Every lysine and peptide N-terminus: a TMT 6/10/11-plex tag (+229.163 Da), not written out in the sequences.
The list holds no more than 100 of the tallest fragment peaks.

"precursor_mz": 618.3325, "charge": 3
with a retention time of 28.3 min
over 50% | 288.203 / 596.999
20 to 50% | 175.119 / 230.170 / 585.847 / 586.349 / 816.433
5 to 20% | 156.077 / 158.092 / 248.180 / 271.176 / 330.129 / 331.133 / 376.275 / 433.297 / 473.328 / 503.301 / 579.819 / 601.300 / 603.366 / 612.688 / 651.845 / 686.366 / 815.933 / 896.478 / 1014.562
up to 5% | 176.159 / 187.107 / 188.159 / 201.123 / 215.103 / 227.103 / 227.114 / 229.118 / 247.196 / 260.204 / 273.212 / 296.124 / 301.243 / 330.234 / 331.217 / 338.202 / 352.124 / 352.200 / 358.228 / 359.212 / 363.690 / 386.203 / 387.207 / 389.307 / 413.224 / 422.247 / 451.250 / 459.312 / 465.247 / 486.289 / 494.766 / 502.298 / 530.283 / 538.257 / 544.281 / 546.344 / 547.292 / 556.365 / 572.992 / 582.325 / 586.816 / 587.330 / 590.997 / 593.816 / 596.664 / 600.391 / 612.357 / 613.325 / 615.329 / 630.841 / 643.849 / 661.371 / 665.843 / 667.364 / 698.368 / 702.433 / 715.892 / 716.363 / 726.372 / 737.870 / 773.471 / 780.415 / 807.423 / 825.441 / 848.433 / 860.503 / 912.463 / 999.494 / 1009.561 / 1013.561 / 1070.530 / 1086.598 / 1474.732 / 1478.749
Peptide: ETSRPESAVGSM(ox)K, probability 90%
PTMs: oxidation on M12
Molecular formula: C71[13C]8H135N19[15N]2O27S
Precursor error: -0.5 ppm
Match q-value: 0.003
Protein match: Microtubule-associated protein futsch (futsch, Q9W596)
Taxon: Drosophila melanogaster
Measured neutral mass: 1851.976 Da
Residues the ladder does not order: T2-S3, P5-E6, S7-A8, G10-S11
Fragment ions: intact tag 230.170, a(1) 331.217, b(4) 2+ 352.200, b(1) 359.212, y(1) 376.275, y(2)-CH4SO 459.312, b(6) 2+ 465.247, b(8) 2+ 544.281, y(3)-CH4SO 546.344, b(3) 547.292, b(9) 2+ 593.816, p-CH4SO 3+ 596.999, y(4)-CH4SO 603.366, b(10)-H2O 2+ 613.325, b(11) 2+ 665.843, y(4) 667.364, b(4)-NH3 686.366, y(5)-CH4SO 702.433, y(6)-CH4SO 773.471, y(7)-CH4SO 860.503, b(6)-NH3 912.463, b(7)-NH3 999.494, b(8)-NH3 1070.530, y(9)-CH4SO 1086.598

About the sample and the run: The sample originates from Drosophila melanogaster. The sample: run type: fraction series; strain: w1118; material: thorax (skeletal muscle), male; mixed conditions: age 1 week and 8 weeks; fraction: 10. The proteins had been digested by trypsin. Mass spectrometer Orbitrap Fusion, fragmentation HCD.